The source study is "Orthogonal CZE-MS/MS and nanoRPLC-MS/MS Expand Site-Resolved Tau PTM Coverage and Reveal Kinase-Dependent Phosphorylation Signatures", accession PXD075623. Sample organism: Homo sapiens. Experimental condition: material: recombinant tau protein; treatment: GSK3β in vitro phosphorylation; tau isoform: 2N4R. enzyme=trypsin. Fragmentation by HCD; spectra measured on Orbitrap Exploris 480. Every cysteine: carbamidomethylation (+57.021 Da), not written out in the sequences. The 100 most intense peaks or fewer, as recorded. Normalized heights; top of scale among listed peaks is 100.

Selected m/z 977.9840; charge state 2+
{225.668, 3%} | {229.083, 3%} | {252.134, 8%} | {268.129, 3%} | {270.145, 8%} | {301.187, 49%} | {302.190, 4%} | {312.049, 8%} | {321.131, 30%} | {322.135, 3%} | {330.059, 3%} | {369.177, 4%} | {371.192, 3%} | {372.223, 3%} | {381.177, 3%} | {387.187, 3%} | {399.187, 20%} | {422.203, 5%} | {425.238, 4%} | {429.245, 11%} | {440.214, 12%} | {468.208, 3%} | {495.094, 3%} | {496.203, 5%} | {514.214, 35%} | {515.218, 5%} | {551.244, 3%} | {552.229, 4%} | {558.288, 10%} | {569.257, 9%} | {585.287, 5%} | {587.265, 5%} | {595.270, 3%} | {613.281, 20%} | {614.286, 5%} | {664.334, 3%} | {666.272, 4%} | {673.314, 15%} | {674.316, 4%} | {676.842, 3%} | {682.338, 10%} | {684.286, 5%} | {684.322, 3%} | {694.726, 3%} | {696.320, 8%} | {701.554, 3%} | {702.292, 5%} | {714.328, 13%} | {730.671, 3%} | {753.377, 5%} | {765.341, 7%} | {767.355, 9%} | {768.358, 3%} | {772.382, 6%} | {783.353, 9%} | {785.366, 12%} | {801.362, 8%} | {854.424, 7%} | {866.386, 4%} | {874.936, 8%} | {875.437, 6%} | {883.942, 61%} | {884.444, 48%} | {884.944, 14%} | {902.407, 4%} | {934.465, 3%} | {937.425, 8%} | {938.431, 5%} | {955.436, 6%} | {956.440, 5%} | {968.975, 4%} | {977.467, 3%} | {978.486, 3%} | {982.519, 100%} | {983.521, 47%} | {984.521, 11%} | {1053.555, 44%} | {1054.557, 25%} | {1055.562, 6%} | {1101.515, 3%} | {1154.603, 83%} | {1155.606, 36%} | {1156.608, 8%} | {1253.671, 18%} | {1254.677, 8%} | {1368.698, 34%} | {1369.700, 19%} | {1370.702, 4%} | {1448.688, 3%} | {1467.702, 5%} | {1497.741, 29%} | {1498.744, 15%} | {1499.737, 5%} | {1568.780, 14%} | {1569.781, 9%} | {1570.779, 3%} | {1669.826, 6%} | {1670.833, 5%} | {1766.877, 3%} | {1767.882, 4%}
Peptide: STPTAEDVTAPLVDEGAPGK (99%)
Calculated monoisotopic mass: 1953.9531 Da
Mass error: +0.2 ppm
Share of listed intensity explained: 82%
Measured neutral mass: 1953.953 Da
Peaks accounted for:
252.134 → internal PTA-18
268.129 → b3-18
270.145 → internal PTA
301.187 → y3
302.190 → y3 iso1
369.177 → b4-18
371.192 → internal TPTA
372.223 → y4
387.187 → b4
399.187 → internal PTAE
425.238 → internal PLVD
429.245 → y5
440.214 → b5-18
514.214 → internal PTAED
515.218 → internal PTAED iso1
558.288 → y6
569.257 → b6-18
587.265 → b6
613.281 → internal PTAEDV
614.286 → internal PTAEDV iso1
673.314 → y7
674.316 → y7 iso1
684.286 → b7-18
702.292 → b7
772.382 → y8
783.353 → b8-18
801.362 → b8
874.936 → y18-18^2+
875.437 → y18-18^2+ iso1
883.942 → y18^2+
884.444 → y18^2+ iso1
884.944 → y18^2+ iso2
902.407 → b9
934.465 → y19^2+
955.436 → b10-18
956.440 → b10-18 iso1
968.975 → precursor-18^2+
982.519 → y10
983.521 → y10 iso1
984.521 → y10 iso2
1053.555 → y11
1054.557 → y11 iso1
1055.562 → y11 iso2
1154.603 → y12
1155.606 → y12 iso1
1156.608 → y12 iso2
1253.671 → y13
1254.677 → y13 iso1
1368.698 → y14
1369.700 → y14 iso1
1370.702 → y14 iso2
1497.741 → y15
1498.744 → y15 iso1
1499.737 → y15 iso2
1568.780 → y16
1569.781 → y16 iso1
1570.779 → y16 iso2
1669.826 → y17
1670.833 → y17 iso1
1766.877 → y18
1767.882 → y18 iso1